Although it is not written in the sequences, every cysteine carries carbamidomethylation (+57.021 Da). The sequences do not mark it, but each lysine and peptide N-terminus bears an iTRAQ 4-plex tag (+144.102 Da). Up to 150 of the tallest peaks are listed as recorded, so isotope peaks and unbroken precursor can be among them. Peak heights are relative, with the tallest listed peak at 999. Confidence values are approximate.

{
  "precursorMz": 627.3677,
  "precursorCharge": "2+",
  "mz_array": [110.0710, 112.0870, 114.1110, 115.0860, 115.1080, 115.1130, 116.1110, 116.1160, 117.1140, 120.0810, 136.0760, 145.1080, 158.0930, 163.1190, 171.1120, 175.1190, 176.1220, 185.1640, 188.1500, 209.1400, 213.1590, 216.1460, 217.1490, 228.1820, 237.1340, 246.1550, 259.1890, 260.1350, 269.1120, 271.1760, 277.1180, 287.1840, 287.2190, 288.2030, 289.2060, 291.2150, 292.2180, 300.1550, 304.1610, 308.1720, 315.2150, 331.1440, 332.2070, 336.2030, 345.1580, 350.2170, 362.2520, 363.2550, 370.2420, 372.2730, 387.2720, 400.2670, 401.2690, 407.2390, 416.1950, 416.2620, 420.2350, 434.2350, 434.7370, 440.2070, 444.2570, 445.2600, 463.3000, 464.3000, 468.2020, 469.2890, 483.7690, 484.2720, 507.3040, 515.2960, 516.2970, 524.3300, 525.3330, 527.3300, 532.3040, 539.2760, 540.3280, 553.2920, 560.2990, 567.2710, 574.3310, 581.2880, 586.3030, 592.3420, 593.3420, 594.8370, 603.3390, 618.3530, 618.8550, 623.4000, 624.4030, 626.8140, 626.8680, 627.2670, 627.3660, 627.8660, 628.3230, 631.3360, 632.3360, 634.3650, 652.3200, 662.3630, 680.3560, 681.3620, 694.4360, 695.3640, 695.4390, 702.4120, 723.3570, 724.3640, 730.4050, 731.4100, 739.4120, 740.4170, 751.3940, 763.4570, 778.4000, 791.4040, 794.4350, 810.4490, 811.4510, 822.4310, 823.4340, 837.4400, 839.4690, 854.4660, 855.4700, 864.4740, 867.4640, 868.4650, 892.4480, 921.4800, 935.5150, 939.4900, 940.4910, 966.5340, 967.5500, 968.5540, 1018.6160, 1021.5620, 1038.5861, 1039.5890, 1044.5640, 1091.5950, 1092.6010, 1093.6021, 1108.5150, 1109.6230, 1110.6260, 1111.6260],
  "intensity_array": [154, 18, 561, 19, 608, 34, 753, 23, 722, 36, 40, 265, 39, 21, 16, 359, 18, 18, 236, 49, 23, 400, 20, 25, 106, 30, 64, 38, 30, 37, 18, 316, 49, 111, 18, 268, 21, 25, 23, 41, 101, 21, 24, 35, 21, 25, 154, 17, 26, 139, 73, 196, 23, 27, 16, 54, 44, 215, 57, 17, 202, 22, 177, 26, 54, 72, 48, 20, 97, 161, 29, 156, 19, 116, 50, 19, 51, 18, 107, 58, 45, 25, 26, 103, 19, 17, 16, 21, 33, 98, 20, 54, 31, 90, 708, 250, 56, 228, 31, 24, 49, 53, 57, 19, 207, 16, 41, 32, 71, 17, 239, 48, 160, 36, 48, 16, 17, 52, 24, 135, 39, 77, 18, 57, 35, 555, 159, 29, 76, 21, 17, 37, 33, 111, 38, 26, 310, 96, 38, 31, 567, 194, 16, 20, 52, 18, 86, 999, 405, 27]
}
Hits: {"AALCAVHVIR": "confident"}
Mods: only the fixed ones; Theoretical neutral mass: 1252.7196 Da; Mass error: +1.0 ppm; Share of listed intensity explained: 66%; Bond coverage: 9 of 9; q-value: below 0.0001; Source protein: AP-1 complex subunit gamma-1 (Ap1g1, P22892); Residues: 157-166; Taxon: Mus musculus; Stretches of unproven order: none
Fragment assignments: [(116.1110, "reporter"), (117.1140, "reporter"), (627.3660, "precursor 2+"), (115.1080, "reporter"), (1038.5861, "y9"), (114.1110, "reporter"), (854.4660, "y7"), (216.1460, "b1"), (175.1190, "y1"), (287.1840, "b2"), (967.5500, "y8"), (145.1080, "cleaved tag"), (627.8660, "precursor 2+ isotope"), (730.4050, "b6"), (188.1500, "a1"), (631.3360, "b5"), (434.2350, "b7 2+"), (694.4360, "y6"), (400.2670, "b3"), (1039.5890, "y9 isotope"), (855.4700, "y7 isotope"), (524.3300, "y4"), (110.0710, "Imm-H"), (372.2730, "a3"), (288.2030, "y2"), (560.2990, "b4"), (237.1340, "internal-VH"), (623.4000, "y5"), (507.3040, "y4-NH3"), (968.5540, "y8 isotope"), (867.4640, "b7"), (387.2720, "y3"), (259.1890, "a2"), (434.7370, "b7 2+ isotope"), (837.4400, "y7-NH3"), (468.2020, "internal-CAVH"), (532.3040, "a4"), (209.1400, "internal-VH-CO"), (483.7690, "b8 2+"), (731.4100, "b6 isotope"), (695.4390, "y6 isotope"), (308.1720, "internal-AVH"), (158.0930, "y1-NH3"), (271.1760, "y2-NH3"), (839.4690, "a7"), (336.2030, "internal-VHV"), (115.1130, "reporter"), (618.8550, "precursor-NH3 2+"), (702.4120, "a6"), (632.3360, "b5 isotope"), (1021.5620, "y9-NH3"), (407.2390, "internal-AVHV"), (966.5340, "b8"), (370.2420, "y3-NH3"), (350.2170, "internal-HVI"), (116.1160, "reporter"), (401.2690, "b3 isotope"), (213.1590, "internal-VI"), (331.1440, "internal-CAV"), (345.1580, "internal-ALC"), (868.4650, "b7 isotope"), (217.1490, "b1 isotope"), (484.2720, "b8 2+ isotope"), (624.4030, "y5 isotope"), (525.3330, "y4 isotope"), (112.0870, "Imm-R-NH3"), (289.2060, "y2 isotope"), (176.1220, "y1 isotope"), (185.1640, "internal-VI-CO"), (171.1120, "internal-AV"), (603.3390, "a5"), (416.1950, "internal-ALCA")]

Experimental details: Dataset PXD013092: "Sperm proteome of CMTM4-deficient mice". Sampled organism(s): Mus musculus. Sample conditions: material: sperm; itraq mix: Cmtm4 knockout and wild type. Digestion enzyme: trypsin. Spectra were acquired on Q Exactive.